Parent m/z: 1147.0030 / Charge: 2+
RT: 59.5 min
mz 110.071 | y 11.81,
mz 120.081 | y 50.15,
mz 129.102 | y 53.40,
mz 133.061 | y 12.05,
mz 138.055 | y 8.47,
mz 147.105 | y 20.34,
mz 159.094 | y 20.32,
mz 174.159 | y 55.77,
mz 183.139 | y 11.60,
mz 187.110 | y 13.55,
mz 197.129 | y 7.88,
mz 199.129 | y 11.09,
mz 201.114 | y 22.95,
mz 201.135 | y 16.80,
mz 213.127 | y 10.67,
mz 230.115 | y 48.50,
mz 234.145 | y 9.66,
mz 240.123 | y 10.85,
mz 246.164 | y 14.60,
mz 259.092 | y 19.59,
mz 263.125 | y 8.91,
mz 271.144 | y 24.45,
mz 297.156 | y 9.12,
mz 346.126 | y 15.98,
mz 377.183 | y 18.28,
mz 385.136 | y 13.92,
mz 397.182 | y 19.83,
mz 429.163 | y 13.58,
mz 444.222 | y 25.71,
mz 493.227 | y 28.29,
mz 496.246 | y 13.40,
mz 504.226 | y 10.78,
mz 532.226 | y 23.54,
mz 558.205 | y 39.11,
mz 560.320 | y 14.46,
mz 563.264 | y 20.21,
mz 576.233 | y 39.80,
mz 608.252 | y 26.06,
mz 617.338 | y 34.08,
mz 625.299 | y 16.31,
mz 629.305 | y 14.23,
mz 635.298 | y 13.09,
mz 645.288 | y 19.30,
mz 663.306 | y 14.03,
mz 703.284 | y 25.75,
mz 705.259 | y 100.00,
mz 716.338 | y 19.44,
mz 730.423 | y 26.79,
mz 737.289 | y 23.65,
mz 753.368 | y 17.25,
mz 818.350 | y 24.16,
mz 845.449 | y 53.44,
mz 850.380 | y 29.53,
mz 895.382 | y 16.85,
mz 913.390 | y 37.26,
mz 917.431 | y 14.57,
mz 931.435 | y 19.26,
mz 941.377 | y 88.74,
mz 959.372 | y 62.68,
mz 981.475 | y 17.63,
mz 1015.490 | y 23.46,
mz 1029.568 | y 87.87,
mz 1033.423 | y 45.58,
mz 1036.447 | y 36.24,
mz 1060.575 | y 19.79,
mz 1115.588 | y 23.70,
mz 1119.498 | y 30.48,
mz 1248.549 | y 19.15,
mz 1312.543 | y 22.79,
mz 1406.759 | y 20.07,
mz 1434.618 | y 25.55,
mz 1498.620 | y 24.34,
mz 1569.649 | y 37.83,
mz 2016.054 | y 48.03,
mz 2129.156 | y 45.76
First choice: SLFGGYVAWEM(ox)GELEDGSDSK - confident
Molecular formula: C100H145N23O37S
Intensity explained: 21%
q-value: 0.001
Observed mass: 2291.991 Da
Order taken from the database: S1-Y6, E10-M11, G12-E13, G17-D19, S20-K21
Peaks accounted for: 120.081: immonium F, 129.102: y1-H2O, 159.094: immonium W, 234.145: y2, 444.222: b5-H2O, 493.227: y5, 608.252: y6, 625.299: b6, 737.289: y7, 850.380: y8, 981.475: b9, 1036.447: y10, 1312.543: y12, 1498.620: y13, 1569.649: y14

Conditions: Cleavage enzyme: trypsin.